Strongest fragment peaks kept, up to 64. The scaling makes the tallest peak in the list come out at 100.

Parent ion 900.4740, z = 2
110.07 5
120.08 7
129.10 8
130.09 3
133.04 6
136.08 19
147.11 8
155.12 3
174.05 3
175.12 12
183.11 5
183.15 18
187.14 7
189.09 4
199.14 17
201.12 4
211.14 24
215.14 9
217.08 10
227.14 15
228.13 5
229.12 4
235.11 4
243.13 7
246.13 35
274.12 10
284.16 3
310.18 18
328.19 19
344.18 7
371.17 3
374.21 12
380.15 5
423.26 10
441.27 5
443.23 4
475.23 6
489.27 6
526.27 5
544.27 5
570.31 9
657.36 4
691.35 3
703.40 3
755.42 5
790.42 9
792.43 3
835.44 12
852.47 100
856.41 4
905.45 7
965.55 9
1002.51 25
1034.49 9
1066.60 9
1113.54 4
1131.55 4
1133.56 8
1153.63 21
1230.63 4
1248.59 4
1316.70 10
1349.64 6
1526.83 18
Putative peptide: C(+57.02)IPLYSTLPPNLQQR
How sure: 0.99
Mods: carbamidomethylation on C1; Share of listed intensity explained: 54%; Bonds covered: 9 of 14; Observed mass: 1798.933 Da; Order not fixed by the main ion series: C1-I2, P10-Q14
Identified fragments:
mz,ion
133.04,a1
136.08,immonium Y
175.12,y1
183.15,internal IP-CO
187.14,internal TL-CO
189.09,internal ST
211.14,internal IP
215.14,internal TL
228.13,internal NL
246.13,a2
274.12,b2
371.17,b3
374.21,internal PLY
755.42,y6
835.44,y7-NH3
852.47,y7
965.55,y8
1066.60,y9
1153.63,y10
1316.70,y11
1526.83,y13

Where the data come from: Species in the dataset: Spodoptera frugiperda and Trichoplusia ni. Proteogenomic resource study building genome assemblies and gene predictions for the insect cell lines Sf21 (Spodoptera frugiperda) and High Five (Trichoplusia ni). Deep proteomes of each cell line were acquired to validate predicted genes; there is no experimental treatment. The sample: strain: Sf21; material: cells; extract: tryptic peptides, high pH reversed-phase prefractionated; method: MaxQuant Andromeda peak list, HCD FTMS. The proteins had been digested by trypsin. Fragment peaks have been charge-reduced to 1+ wherever their charge could be determined.